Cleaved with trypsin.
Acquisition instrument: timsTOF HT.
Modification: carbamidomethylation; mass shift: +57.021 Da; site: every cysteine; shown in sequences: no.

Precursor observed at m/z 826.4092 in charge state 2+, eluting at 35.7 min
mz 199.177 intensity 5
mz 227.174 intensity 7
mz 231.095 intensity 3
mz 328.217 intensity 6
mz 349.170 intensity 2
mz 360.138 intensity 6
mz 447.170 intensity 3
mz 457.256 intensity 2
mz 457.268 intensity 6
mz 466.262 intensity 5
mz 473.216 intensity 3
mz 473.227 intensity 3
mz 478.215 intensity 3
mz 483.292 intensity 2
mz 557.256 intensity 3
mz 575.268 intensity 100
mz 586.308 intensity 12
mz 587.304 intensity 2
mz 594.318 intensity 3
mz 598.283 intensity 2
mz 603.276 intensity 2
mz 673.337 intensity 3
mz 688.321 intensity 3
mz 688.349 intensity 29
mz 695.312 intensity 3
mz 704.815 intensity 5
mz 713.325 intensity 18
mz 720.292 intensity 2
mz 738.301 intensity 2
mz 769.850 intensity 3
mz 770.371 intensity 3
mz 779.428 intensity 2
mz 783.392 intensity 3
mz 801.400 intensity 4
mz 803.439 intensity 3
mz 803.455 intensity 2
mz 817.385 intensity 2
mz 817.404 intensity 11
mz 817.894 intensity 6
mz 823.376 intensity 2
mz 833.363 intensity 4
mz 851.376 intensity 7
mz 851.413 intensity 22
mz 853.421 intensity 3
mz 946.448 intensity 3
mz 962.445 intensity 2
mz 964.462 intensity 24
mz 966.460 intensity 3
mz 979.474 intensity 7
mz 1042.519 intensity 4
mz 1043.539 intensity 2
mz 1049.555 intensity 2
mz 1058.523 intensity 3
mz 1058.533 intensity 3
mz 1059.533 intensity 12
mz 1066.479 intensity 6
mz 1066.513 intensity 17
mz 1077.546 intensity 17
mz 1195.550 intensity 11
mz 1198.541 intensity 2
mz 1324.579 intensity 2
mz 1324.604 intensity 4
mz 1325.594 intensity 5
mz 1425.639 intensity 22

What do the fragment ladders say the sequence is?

Taking the precursor at m/z 826.4092 with its charge of 2+, we get a neutral mass of 1650.804 Da.

y ladder, starting at 19.018 for water plus a proton, read from the C-terminus:
y ion 349.170: +330.152 = an open gap
y ion 478.215: +129.045 = E
y ion 575.268: +97.053 = P
y ion 688.349: +113.081 = L/I
y ion 851.413: +163.064 = Y
y ion 979.474: +128.061 = Q
y ion 1066.513: +87.039 = S
y ion 1195.550: +129.037 = E
y ion 1324.579: +129.029 = E
y ion 1425.639: +101.060 = T
End of the y ladder to MH+: 226.17 = a gap consistent with L/I + L/I

b ladder as read from the N-terminus, with a proton (1.007) as the base:
b2 227.174: +226.167 = a gap consistent with L/I + L/I
b3 328.217: +101.043 = T
b4 457.268: +129.051 = E
b5 586.308: +129.040 = E
b6 673.337: +87.029 = S
b7 801.400: +128.063 = Q
b8 964.462: +163.062 = Y
b9 1077.546: +113.084 = L/I

These singly charged ions give only part of the sequence: [gap 226.167]TEESQYLPE[gap 330.152]. I and L are not distinguished.

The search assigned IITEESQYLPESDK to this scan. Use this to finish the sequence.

II accounts for the 226.167 gap (calc. 226.168).
SDK accounts for the 330.152 gap (calc. 330.154).
The peptide's calculated mass is 1650.799 Da.

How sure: 99%
Explained peaks: 349.170 y3, 478.215 y4, 575.268 y5, 688.349 y6, 851.413 y7, 979.474 y8, 1066.513 y9, 1195.550 y10, 598.283 y10++, 1324.579 y11, 1425.639 y12, 713.325 y12++, 769.850 y13++, 227.174 b2, 328.217 b3, 457.268 b4, 586.308 b5, 673.337 b6, 801.400 b7, 964.462 b8, 1077.546 b9, 557.256 y5-H2O, 962.445 y8-NH3, 704.815 y12-NH3++, 783.392 b7-H2O, 946.448 b8-H2O, 1059.533 b9-H2O, 199.177 a2, 1049.555 a9, 817.404 precursor-H2O++, 817.894 precursor-NH3++, 360.138 TEE internal, 447.170 TEES internal, 473.227 ITEE internal